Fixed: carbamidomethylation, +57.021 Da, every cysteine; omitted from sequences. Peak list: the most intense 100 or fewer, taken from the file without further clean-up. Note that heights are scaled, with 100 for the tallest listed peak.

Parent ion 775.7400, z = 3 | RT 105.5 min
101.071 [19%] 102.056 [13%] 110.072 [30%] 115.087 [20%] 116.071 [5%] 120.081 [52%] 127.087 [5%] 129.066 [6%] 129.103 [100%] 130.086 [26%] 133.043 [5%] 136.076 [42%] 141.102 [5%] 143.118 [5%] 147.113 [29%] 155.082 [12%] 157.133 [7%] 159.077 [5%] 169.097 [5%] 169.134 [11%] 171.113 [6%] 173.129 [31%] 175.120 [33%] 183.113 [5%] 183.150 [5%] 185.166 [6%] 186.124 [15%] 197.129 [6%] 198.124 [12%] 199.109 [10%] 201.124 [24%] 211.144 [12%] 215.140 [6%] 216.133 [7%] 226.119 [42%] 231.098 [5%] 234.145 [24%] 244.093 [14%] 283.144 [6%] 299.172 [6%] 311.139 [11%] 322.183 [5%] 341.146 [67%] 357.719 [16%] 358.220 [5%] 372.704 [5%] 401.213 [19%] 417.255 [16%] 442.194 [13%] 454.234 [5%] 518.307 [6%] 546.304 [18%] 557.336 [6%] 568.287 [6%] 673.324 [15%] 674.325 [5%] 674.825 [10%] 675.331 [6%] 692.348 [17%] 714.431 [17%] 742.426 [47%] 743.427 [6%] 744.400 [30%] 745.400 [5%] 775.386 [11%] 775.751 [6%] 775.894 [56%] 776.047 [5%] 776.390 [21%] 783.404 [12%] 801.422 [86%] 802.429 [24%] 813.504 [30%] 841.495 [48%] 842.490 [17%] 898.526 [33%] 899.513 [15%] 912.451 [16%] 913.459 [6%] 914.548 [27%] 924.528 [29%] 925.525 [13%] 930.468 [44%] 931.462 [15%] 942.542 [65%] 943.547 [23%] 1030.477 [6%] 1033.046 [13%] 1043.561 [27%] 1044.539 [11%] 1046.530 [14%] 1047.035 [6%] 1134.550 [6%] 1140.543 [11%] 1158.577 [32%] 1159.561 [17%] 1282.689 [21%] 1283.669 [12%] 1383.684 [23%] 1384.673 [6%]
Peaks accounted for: 147.113 [y1], 234.145 [y2], 744.400 [y7], 372.704 [y7++], 801.422 [y8], 401.213 [y8++], 930.468 [y9], 1043.561 [y10], 1158.577 [y11], 1383.684 [y13], 692.348 [y13++], 1033.046 [y19++], 546.304 [b4], 322.183 [b5++], 742.426 [b6], 841.495 [b7], 942.542 [b8], 1282.689 [b11], 129.103 [y1-H2O], 130.086 [y1-NH3], 216.133 [y2-H2O], 783.404 [y8-H2O], 912.451 [y9-H2O], 924.528 [b8-H2O], 518.307 [a4], 714.431 [a6], 813.504 [a7], 914.548 [a8], 775.751 [parent+++], 127.087 [int(GP-CO)], 155.082 [int(GP)], 169.134 [int(PV-CO)], 171.113 [int(TP-CO)], 173.129 [int(VT-CO)], 183.113 [int(VT-H2O)], 197.129 [int(PV)], 198.124 [int(PQ-CO)], 199.109 [int(TP)], 201.124 [int(VT)], 226.119 [int(PQ)], 244.093 [int(QD)], 341.146 [int(PQD)], 442.194 [int(TPQD)], 101.071 [imm Q], 102.056 [imm E], 120.081 [imm F], 743.427 [b6 isotope], 745.400 [y7 isotope], 802.429 [y8 isotope], 913.459 [y9-H2O isotope], 925.525 [b8-H2O isotope], 943.547 [b8 isotope]
Best candidate: FLREPVVTPQDLEGPGRAESK [90%]
Formula: C102H165N29O33 | Theoretical neutral mass: 2324.2125 Da | Precursor mass error: -6.1 ppm | Explained intensity: 68% | Backbone bonds with an ion: 13 of 20 | Measured neutral mass: 2324.198 Da

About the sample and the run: Organism: Homo sapiens. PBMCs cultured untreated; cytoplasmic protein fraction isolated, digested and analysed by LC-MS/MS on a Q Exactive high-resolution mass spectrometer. Experimental condition: material: peripheral blood mononuclear cells; treatment: untreated control; extract: cytoplasmic proteins; method: LC-MS/MS, Q Exactive. Proteolysis was carried out with trypsin. The experiment used HCD for fragmentation.